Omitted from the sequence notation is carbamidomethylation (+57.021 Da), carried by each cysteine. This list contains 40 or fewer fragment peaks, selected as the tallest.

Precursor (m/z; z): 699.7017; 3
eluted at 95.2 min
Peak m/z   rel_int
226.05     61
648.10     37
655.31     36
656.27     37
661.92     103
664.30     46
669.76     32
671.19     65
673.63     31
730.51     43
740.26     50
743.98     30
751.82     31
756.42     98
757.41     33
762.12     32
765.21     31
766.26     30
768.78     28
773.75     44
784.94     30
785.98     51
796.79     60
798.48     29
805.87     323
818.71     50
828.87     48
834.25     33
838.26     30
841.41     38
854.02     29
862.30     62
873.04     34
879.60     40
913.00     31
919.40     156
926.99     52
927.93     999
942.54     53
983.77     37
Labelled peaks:
m/z 756.42: y(6)
m/z 942.54: y(8) +SV
m/z 805.87: y(14)++
m/z 927.93: y(16)++ +PF
m/z 919.40: b(16)++
m/z 226.05: b(2)-H2O
m/z 757.41: y(6) isotope
Peptide: DKPFPVKLDDSVFEGYKI
Confidence in the match: fairly high, 90%
Mods: none; Formula: C99H149N21O29; Precursor error: +0.1 ppm; Cleavages seen: 5 of 17; Protein match: Pyruvate dehydrogenase E1 component subunit alpha, mitochondrial (pda1, Q10489); Residues: 47-64; Neutral mass: 2096.083 Da; Stretches of unproven order: D1-K2, P3-F4, P5-D10, S11-V12, F13-Y16, K17-I18

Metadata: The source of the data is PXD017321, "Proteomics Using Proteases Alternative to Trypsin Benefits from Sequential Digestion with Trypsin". Sample: Schizosaccharomyces pombe OY26. Experimental condition: strain: oy26; material: whole cell lysate; extract: in-gel digest with AspN. For digestion, Asp-N was used. The fragmentation method was CID, and the measurements were made on LTQ Orbitrap Elite. Fragment m/z values are accurate only to about 0.5.